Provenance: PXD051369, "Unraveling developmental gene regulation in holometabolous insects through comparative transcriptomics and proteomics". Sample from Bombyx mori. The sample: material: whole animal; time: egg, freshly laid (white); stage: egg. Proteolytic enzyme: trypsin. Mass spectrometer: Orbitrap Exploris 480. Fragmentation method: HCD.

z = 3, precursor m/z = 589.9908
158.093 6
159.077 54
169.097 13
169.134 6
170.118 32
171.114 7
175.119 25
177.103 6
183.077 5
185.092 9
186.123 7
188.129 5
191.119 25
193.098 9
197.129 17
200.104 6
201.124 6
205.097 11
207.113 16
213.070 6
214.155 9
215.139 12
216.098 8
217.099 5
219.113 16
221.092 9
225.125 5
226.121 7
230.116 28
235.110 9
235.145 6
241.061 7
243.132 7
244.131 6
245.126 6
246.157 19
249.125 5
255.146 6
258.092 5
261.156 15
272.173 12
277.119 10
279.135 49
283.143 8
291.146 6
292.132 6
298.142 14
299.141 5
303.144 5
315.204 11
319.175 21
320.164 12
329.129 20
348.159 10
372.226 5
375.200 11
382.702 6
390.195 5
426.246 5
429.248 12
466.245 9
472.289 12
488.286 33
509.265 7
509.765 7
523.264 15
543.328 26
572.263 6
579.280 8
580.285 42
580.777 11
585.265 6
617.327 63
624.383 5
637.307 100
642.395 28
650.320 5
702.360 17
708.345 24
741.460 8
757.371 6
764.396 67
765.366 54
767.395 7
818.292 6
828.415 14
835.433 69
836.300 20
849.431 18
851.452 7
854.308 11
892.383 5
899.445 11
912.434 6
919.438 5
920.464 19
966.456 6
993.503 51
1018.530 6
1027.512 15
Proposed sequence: none found
Neutral mass: 1766.951 Da